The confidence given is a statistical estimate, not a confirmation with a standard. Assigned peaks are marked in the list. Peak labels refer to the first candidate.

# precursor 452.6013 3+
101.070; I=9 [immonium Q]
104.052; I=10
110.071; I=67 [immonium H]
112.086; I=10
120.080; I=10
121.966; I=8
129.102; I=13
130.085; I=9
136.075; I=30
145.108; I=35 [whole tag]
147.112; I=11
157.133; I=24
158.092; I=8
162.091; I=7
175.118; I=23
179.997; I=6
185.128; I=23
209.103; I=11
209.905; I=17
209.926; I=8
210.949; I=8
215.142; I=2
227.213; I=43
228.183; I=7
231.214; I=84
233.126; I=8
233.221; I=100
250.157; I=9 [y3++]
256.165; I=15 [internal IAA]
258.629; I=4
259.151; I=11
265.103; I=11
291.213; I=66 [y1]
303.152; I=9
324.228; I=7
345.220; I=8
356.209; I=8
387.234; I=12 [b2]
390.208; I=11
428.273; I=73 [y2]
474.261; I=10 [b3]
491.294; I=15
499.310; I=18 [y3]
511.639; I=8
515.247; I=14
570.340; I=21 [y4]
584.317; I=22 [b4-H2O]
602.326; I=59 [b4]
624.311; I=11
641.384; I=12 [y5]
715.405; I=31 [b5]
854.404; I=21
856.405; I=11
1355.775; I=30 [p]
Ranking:
- [iTRAQ4plex]-LESQIAAAHK[iTRAQ4plex] | 0.99
Modified residues: an iTRAQ 4-plex tag on the N-terminus and an iTRAQ 4-plex tag on K10; Molecular formula: C54[13C]6H102N16[15N]2O17; Mass error: +0.6 ppm; Matched intensity: 44%; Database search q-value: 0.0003; Measured neutral mass: 1354.782 Da; Order taken from the database: L1-E2

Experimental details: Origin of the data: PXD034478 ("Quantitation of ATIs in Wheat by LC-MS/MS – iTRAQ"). The study covers Triticum aestivum and Triticum turgidum subsp. durum. The peptides result from digestion with trypsin. The instrument used was Q Exactive HF.